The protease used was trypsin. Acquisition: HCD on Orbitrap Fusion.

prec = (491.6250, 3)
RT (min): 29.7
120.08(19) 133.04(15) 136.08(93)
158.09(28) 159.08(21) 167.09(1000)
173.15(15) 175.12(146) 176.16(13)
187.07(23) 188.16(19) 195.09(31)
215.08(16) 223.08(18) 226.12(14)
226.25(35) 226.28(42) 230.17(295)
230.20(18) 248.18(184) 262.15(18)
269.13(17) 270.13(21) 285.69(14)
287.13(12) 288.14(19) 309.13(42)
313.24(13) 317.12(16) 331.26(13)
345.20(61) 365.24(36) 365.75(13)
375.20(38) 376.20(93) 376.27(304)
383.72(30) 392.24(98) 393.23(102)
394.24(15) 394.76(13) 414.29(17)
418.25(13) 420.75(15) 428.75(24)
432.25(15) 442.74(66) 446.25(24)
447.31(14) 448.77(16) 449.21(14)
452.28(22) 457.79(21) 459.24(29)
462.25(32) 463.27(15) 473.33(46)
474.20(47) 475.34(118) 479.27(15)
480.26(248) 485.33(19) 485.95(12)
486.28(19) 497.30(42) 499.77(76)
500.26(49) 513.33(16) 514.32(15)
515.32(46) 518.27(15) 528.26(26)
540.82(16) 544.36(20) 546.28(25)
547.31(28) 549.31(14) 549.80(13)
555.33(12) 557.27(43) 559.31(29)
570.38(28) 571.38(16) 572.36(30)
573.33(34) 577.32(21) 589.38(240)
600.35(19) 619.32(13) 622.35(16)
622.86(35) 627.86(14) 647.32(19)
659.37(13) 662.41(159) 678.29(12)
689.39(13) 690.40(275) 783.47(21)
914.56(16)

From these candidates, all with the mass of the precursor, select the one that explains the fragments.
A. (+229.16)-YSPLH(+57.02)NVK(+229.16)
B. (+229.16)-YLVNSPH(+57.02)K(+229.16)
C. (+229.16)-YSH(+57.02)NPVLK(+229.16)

A, (+229.16)-YSPLH(+57.02)NVK(+229.16). How many b and y ions does each candidate match? 14 for A, 3 for B and 5 for C.

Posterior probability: 90%
Peak annotations: {"136.08": "Imm-Y", "230.17": "whole tag", "365.24": "a1", "376.27": "y1", "383.72": "y4-NH3^2", "392.24": "y4^2", "393.23": "b1", "442.74": "b5^2", "448.77": "y5^2", "452.28": "a2", "462.25": "b2-H2O", "475.34": "y2", "480.26": "b2", "485.95": "parent-NH3^3", "486.28": "parent-NH3^3 iso1", "497.30": "y6^2", "499.77": "b6^2", "540.82": "y7^2", "559.31": "b3-H2O", "571.38": "y3-H2O", "572.36": "y3-NH3", "577.32": "b3", "589.38": "y3", "662.41": "a4", "690.40": "b4", "783.47": "y4"}